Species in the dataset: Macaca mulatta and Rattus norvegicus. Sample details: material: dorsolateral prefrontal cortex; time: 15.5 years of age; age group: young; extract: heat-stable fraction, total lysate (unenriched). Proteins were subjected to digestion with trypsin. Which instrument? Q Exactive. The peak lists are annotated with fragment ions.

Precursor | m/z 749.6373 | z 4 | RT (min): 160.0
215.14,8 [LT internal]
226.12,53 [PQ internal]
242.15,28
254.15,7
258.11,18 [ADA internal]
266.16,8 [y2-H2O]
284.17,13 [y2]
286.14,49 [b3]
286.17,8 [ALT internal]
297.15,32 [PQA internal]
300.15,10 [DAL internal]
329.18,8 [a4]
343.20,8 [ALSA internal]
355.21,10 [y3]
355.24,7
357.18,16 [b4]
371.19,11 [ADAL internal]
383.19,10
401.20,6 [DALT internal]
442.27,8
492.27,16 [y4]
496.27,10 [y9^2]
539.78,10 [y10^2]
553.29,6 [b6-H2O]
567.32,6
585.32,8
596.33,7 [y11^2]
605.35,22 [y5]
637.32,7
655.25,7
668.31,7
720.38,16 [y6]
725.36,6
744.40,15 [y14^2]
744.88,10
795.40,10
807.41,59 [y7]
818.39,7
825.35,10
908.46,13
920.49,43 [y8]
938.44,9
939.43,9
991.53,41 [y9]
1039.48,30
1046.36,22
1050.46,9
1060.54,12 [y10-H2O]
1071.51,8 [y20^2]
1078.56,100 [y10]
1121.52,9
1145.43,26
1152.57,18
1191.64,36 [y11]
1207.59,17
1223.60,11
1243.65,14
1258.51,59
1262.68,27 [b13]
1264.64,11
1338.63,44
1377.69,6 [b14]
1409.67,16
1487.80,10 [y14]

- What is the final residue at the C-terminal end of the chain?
  That is lysine (K).

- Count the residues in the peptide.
  Its length is 29 residues.

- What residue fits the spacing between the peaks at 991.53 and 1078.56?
  Here the gap is 87.03, a match for serine (S) with its residue mass of 87.03.

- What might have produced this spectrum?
  1) VADALTLAVGHVDDMPQALSALSDLHAHK: 99%